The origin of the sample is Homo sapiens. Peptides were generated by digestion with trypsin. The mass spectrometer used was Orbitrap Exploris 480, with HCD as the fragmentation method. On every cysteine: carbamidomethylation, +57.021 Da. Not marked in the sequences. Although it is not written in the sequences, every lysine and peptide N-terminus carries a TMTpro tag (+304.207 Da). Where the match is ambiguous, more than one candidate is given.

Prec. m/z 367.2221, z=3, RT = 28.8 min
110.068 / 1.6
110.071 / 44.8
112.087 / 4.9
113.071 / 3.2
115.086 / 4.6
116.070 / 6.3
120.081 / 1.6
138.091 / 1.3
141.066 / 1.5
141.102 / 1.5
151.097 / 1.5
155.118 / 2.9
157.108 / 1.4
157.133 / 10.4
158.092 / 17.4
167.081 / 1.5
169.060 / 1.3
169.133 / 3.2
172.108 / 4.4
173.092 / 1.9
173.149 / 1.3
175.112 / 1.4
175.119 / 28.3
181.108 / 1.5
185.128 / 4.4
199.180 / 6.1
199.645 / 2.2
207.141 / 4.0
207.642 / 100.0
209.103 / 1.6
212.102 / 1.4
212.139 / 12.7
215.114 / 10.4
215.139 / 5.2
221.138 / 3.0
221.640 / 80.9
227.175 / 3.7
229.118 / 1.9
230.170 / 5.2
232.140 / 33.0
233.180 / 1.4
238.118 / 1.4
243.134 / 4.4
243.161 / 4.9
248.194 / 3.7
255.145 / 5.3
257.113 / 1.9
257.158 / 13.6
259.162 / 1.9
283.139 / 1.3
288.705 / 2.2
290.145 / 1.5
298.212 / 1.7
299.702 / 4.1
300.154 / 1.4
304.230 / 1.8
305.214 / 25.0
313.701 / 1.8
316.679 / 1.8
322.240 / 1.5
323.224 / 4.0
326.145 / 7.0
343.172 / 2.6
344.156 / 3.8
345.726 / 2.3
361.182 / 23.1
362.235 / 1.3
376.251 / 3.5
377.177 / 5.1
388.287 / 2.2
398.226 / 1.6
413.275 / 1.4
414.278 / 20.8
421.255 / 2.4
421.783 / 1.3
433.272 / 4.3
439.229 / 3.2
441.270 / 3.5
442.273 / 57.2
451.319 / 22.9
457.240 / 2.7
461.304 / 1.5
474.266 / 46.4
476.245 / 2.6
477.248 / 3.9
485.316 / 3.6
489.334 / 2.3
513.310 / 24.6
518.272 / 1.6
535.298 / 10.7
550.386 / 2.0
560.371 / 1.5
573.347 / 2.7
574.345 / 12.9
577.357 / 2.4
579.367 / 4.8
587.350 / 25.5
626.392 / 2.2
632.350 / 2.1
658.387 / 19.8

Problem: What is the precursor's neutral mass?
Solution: The value is 1098.644 Da, the product of (m/z − 1.00728) and 3.

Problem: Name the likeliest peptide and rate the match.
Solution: HALLEGR
Confidence in the match: 99%

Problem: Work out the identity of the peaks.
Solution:
* 221.640 = b1++
* 442.273 = b1
* 474.266 = y4
* 110.071 = Imm-H
* 232.140 = y2
* 175.119 = y1
* 587.350 = y5
* 305.214 = whole tag
* 513.310 = b2
* 361.182 = y3
* 414.278 = a1
* 658.387 = y6
* 158.092 = y1-NH3
* 257.158 = b2++
* 215.114 = y2-NH3
* 157.133 = int. AL-CO
* 199.180 = int. LL-CO
* 215.139 = int. LE-CO
* 112.087 = Imm-R-NH3
* 185.128 = int. AL
* 243.134 = int. LE
* 344.156 = y3-NH3
* 227.175 = int. LL
* 485.316 = a2
* 457.240 = y4-NH3
* 343.172 = y3-H2O
* 626.392 = b3
* 313.701 = b3++
* 298.212 = int. ALL
* 300.154 = int. LEG
* 157.108 = y1-H2O

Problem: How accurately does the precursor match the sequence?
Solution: Referenced to the computed m/z of 367.2230, the error is -2.3 ppm.

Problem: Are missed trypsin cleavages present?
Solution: None were missed.

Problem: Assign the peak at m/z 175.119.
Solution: At m/z 175.119 the ion is y1, which denotes the last residue (R), charge 1+.